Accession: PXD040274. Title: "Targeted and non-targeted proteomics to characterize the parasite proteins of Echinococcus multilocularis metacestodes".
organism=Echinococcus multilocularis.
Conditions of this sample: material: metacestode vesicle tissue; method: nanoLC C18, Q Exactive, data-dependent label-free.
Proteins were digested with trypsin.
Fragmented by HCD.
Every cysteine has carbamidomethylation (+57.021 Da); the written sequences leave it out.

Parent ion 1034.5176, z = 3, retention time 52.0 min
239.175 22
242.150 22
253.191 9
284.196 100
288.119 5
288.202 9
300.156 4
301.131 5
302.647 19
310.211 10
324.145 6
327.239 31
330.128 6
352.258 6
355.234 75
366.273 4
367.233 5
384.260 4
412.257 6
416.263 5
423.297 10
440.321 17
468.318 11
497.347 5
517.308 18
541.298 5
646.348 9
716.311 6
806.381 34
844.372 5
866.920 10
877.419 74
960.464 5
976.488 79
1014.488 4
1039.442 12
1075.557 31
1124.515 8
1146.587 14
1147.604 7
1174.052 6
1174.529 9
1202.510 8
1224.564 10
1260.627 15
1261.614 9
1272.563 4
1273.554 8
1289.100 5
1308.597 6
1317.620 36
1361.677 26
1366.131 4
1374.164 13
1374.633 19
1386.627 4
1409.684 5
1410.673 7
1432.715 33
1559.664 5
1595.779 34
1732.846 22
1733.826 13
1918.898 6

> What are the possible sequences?
1) GLLALGETVEEAWHYATNAVVACETQLR, probability 99%

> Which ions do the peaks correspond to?
int. QL: 242.150
b(3): 284.196
int. GET: 288.119
y(2): 288.202
int. LGE: 300.156
int. HY: 301.131
int. WH: 324.145
a(4): 327.239
int. EEA: 330.128
b(4): 355.234
y(3): 416.263
a(5): 440.321
b(5): 468.318
y(4): 517.308
y(5): 646.348
y(6): 806.381
y(15)++: 866.920
y(7): 877.419
y(8): 976.488
y(9): 1075.557
y(19)++: 1124.515
y(10): 1146.587
y(20)++: 1174.052
y(21)++: 1224.564
y(11): 1260.627
y(22)++: 1289.100
y(23)-H2O++: 1308.597
y(23)++: 1317.620
y(12): 1361.677
y(24)++: 1374.164
y(25)++: 1409.684
y(13): 1432.715
y(14): 1595.779
y(15): 1732.846
y(16): 1918.898

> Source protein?
Adducin related protein (EmuJ_000830600, A0A068YEQ8), residues 314 to 341.

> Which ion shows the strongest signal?
The peak at m/z 284.196 is the ion b(3), which here means the first 3 residues (GLL), charge 1+.

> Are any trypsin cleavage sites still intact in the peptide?
No, none.

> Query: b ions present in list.
b3, b4 and b5.